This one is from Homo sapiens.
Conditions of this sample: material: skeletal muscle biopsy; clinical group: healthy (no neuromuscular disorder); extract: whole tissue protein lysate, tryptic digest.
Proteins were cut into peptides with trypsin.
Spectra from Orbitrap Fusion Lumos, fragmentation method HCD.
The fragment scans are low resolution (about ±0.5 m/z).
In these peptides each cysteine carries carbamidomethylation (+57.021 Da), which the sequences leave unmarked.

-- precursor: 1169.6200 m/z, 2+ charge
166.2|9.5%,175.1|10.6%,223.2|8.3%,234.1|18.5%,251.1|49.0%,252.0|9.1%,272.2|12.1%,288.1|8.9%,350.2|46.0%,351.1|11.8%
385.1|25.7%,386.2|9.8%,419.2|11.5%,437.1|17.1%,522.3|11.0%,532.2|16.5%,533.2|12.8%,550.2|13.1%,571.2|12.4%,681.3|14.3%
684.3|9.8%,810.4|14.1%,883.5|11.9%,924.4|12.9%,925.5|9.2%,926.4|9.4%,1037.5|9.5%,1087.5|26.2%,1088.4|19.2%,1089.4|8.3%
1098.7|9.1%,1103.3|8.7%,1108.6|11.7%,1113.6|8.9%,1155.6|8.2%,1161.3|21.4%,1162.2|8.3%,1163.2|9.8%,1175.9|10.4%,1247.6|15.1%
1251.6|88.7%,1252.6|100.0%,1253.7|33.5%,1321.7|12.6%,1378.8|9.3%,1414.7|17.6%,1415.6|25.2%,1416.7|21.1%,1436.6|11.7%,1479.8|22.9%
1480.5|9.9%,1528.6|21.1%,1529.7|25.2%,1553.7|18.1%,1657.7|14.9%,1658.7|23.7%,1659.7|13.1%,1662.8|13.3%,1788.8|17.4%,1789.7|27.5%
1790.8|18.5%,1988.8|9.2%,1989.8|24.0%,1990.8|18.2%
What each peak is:
175.1 → y1 +R
288.1 → y2 +I
385.1 → y3 +P
571.2 → y5 +GE
684.3 → y6 +L
883.5 → y8 +QA
1251.6 → y12
1414.7 → y13 +Y
1528.6 → y14 +N
1657.7 → y15 +E
1788.8 → y16 +M
1988.8 → y18 +SL
251.1 → b2 +LH
350.2 → b3 +V
437.1 → b4 +S
550.2 → b5 +L
681.3 → b6 +M
810.4 → b7 +E
924.4 → b8 +N
1087.5 → b9 +Y
419.2 → b4-H2O
532.2 → b5-H2O
223.2 → a2
522.3 → a5
351.1 → b3 13C
925.5 → b8 13C
1088.4 → b9 13C
Assignment: LHVSLMENYPGTLQALGEPIR - 0.99
Calculated monoisotopic mass: 2337.2151 Da | Intensity explained: 45% | Bond coverage: 14 of 20 | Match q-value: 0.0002 | Protein's organism: Homo sapiens | Neutral mass: 2337.225 Da | Stretches of unproven order: L1-H2, P10-L13, Q14-A15, G17-E18